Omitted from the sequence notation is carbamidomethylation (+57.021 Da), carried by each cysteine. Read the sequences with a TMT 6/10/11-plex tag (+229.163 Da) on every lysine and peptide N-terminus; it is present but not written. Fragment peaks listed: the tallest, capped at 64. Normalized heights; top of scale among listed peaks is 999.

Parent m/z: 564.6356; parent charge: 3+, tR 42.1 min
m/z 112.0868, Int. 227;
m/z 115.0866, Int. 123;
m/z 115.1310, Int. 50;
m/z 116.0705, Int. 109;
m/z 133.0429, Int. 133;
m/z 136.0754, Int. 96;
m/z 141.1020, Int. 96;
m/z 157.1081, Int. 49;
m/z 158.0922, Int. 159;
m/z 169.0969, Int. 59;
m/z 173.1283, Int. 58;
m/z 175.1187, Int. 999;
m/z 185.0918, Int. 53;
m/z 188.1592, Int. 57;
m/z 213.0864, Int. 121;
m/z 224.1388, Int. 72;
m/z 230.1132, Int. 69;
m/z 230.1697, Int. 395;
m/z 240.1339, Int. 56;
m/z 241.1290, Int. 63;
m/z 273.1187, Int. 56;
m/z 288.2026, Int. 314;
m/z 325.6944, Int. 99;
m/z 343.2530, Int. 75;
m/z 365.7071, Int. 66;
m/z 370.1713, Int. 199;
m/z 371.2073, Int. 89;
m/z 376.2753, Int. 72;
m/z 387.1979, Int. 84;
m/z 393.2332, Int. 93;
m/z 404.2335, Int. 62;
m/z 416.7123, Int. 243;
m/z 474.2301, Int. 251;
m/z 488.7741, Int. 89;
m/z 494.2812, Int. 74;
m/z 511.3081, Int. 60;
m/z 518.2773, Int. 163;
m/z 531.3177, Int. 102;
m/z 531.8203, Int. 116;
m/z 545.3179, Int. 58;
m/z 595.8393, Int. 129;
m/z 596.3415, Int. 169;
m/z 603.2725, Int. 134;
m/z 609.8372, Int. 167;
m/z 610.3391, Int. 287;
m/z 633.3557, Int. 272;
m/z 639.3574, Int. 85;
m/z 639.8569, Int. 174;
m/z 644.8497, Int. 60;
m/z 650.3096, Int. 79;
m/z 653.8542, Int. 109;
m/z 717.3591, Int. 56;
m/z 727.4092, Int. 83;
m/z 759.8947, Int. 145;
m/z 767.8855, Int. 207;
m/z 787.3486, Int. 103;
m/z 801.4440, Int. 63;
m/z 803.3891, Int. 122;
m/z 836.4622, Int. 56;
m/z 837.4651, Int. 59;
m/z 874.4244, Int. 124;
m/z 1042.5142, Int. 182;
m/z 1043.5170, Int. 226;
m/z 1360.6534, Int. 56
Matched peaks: 175.1187 = y1, 387.1979 = y3, 474.2301 = y4, 603.2725 = y5, 803.3891 = y7, 874.4244 = y8, 1042.5142 = y10, 393.2332 = b1, 494.2812 = b2, 325.6944 = b3++, 488.7741 = b7++, 545.3179 = b8++, 609.8372 = b9++, 157.1081 = y1-H2O, 158.0922 = y1-NH3, 273.1187 = y2-NH3, 370.1713 = y3-NH3, 633.3557 = b3-NH3, 365.7071 = b4-NH3++, 801.4440 = b5-NH3, 141.1020 = int. PA-CO, 169.0969 = int. PA, 185.0918 = int. SP, 213.0864 = int. PD, 230.1132 = int. AAS, 240.1339 = int. PAA, 112.0868 = Imm-R-NH3, 136.0754 = Imm-Y, 230.1697 = tag ion, 1043.5170 = y10 13C
Peptide call: YTRPAASLESPDR
Conf.: confident
Calculated mass: 1690.8841 Da
Share of listed intensity explained: 55%
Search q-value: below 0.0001
Protein: DNA replication licensing factor Mcm6 (Mcm6, Q9V461)
Location: 40-52
Measured neutral mass: 1690.885 Da

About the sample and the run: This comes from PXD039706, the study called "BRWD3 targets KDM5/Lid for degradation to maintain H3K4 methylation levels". Sample source (organism): Drosophila melanogaster. The digesting enzyme was trypsin. How were the spectra acquired? On Orbitrap Fusion, using HCD.